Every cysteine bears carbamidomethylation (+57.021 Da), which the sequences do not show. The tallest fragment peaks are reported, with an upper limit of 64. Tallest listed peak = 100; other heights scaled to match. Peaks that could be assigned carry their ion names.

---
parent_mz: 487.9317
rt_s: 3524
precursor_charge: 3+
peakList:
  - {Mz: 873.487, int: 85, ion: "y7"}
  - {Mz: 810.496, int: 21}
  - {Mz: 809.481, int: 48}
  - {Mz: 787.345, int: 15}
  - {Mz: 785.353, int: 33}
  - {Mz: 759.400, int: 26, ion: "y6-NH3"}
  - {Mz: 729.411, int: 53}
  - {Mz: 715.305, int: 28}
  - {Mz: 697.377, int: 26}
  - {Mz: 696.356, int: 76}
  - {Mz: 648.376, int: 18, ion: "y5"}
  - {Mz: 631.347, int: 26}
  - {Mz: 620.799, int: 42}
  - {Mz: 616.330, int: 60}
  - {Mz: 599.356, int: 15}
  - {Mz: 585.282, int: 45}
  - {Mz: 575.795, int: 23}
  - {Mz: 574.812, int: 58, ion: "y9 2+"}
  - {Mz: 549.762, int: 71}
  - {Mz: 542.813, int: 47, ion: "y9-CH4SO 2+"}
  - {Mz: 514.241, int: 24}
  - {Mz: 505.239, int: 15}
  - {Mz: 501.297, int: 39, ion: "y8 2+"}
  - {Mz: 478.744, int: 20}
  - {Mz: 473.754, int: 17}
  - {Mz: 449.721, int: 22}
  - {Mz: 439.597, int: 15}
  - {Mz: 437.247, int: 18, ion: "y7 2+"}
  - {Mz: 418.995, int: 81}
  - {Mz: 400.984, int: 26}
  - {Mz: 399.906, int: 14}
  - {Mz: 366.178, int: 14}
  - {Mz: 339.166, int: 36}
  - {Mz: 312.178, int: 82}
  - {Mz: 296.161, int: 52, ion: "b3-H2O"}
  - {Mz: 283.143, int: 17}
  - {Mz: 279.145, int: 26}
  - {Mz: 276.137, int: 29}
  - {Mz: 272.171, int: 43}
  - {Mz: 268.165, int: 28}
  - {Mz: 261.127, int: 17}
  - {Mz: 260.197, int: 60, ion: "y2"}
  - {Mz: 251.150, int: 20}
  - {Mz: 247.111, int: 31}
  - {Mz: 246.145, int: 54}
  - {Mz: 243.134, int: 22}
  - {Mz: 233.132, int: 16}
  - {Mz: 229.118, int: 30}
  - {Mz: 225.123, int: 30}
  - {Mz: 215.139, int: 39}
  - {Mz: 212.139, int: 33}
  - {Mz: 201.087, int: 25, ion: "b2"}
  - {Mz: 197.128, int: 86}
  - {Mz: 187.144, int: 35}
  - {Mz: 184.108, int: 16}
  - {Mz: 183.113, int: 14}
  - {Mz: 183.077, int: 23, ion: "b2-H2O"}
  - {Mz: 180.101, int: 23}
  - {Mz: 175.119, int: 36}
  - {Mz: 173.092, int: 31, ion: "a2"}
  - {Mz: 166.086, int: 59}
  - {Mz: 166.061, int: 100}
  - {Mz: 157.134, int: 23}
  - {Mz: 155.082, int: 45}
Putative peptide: EAIM(ox)KPQLM(ox)QLK [secure]
Calculated monoisotopic mass: 1460.7731 Da; Mass error: +0.1 ppm; Share of listed intensity explained: 21%; Bonds covered: 6 of 11; From protein: Cytochrome c552 (cycB1, O66981); Protein positions: 137-148

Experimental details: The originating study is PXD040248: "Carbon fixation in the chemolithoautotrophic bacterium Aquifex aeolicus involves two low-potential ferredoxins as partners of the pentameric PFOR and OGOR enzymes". The sample was taken from Aquifex aeolicus. Recorded for this sample: strain: VF5; material: cells; medium: SME mineral medium with thiosulfate under H2/CO2; time: late exponential phase; extract: total protein extract (5% SDS), S-Trap digestion. The enzyme used for digestion was trypsin. The peptide ions were fragmented by HCD; the mass spectrometer was Q Exactive.